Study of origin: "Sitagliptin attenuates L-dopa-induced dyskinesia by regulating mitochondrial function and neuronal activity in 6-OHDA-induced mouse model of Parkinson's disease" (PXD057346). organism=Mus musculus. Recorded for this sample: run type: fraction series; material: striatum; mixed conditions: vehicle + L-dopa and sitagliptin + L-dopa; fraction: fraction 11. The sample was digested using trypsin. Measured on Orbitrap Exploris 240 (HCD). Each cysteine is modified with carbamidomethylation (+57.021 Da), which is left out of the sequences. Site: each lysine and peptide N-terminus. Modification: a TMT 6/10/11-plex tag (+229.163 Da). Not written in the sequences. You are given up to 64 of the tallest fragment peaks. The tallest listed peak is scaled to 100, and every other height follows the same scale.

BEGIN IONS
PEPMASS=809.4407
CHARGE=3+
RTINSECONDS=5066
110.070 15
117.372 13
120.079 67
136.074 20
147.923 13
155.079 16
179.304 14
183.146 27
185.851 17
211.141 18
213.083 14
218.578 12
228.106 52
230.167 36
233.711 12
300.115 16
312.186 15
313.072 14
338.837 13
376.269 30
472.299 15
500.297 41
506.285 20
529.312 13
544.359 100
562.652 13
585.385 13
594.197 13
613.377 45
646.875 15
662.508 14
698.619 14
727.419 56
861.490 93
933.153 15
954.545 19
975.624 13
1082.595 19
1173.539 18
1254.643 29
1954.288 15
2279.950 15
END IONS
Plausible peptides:
1. GNVLNLNGAGDPLTPGYPAK (confidence 90%)
Monoisotopic mass: 2425.3371 Da | Precursor error: -15.2 ppm | Share of listed intensity explained: 59% | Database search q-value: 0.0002
Peak labels:
544.359,y3
861.490,y6
727.419,b5
613.377,b4
500.297,b3
230.167,intact tag
376.269,y1
1254.643,b11
183.146,int(PL-CO)
136.074,Imm-Y
954.545,b7
1082.595,b9
211.141,int(PL)
155.079,int(PG)
472.299,a3
312.186,int(PLT)
213.083,int(DP)
529.312,y8-H2O²⁺
585.385,a4